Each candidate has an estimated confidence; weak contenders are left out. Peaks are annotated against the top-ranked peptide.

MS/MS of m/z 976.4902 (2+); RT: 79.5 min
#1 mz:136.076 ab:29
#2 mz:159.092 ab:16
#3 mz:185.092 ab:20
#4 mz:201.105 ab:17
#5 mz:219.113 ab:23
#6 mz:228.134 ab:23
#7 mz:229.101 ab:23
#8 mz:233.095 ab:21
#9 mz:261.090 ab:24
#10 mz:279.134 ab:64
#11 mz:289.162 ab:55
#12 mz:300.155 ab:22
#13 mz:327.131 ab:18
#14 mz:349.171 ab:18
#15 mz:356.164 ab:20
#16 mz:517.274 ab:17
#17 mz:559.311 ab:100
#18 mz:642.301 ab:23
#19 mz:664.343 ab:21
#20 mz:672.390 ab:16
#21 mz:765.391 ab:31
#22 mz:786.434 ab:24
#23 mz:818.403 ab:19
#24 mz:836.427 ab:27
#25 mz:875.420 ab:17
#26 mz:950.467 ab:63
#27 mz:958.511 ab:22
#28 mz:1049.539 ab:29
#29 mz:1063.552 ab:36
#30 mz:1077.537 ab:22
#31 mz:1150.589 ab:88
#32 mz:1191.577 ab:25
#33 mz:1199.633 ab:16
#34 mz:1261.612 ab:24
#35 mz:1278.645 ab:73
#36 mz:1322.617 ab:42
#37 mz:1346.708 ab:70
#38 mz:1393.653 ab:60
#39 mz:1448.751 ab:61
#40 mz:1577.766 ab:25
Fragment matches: {"int. LN": 228.134, "a2": 233.095, "b2": 261.090, "y2": 289.162, "int. LEG": 300.155, "b3-H2O": 356.164, "y4": 517.274, "y5": 664.343, "y6": 765.391, "y7": 836.427, "y8": 950.467, "y9": 1063.552, "y10": 1150.589, "y11-NH3": 1261.612, "y11": 1278.645, "y13": 1448.751}
Hits:
1. EMLEGLQSLNATFLDNR as its M+1 isotope (90%)
Chemical formula: C83H135N23O29S
Calculated mass: 1949.9517 Da
Intensity explained: 45%

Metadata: The sample derives from Segatella baroniae B14. The proteins underwent trypsin digestion. The measurements used Q Exactive HF as the mass spectrometer and HCD for fragmentation.